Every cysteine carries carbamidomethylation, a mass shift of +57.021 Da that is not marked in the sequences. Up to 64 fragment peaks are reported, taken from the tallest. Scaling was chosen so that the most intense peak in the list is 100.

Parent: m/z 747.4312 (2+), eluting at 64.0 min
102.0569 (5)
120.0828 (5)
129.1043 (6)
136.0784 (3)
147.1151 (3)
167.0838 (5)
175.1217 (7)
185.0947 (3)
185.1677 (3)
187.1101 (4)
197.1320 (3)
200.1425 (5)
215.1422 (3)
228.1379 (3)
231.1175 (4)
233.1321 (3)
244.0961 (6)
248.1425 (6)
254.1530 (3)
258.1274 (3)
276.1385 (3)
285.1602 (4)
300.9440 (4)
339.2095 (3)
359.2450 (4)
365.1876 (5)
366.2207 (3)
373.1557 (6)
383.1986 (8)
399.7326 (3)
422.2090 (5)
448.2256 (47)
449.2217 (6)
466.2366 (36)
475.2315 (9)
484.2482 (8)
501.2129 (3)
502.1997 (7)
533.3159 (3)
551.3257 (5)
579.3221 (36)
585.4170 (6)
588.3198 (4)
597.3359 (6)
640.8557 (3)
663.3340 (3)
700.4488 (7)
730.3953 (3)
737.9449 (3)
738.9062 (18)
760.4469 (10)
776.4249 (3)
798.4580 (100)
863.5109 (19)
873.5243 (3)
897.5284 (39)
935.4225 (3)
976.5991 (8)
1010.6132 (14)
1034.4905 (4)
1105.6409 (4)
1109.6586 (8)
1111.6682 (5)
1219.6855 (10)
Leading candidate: (pyro)-QGLTTIVPIIGGGER
Confidence in the match: 0.99
Mods: cyclisation to pyroglutamate on the N-terminus
Formula: C66H112N18O21
Error: +15.3 ppm
Explained intensity: 54%
Bonds covered: 7 of 14
Protein match: Global transcriptional regulator CodY (codY, A0A1D2KW56)
Residues the ladder does not order: Q1-T4, P8-I9, G11-E14
Ions assigned: 798.4580 y8; 897.5284 y9; 579.3221 b6-H2O; 466.2366 b5-H2O; 1010.6132 y10; 475.2315 y5; 484.2482 b5; 383.1986 b4; 175.1217 y1; 244.0961 int(GGE); 597.3359 b6; 1111.6682 y11; 102.0569 E immonium; 365.1876 b4-H2O; 588.3198 y6; 285.1602 int(IGGG); 228.1379 int(IGG); 399.7326 y8++; 197.1320 int(VP); 215.1422 int(LT); 254.1530 a3; 776.4249 b8-NH3
Apparently also in the isolation window: QFNEIYDLLAIR (2+, m/z 747.91): 276.1385 b2; 359.2450 y3; 585.4170 y5; 700.4488 y6; 863.5109 y7; 976.5991 y8; 1105.6409 y9; 1219.6855 y10

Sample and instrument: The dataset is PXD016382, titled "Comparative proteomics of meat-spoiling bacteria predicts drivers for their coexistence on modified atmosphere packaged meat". Recorded for this sample: material: bacterial cells; medium: meat simulation medium; time: exponential growth phase. Proteolysis: trypsin. Peptides were fragmented with HCD and the spectra were recorded on Q Exactive HF-X.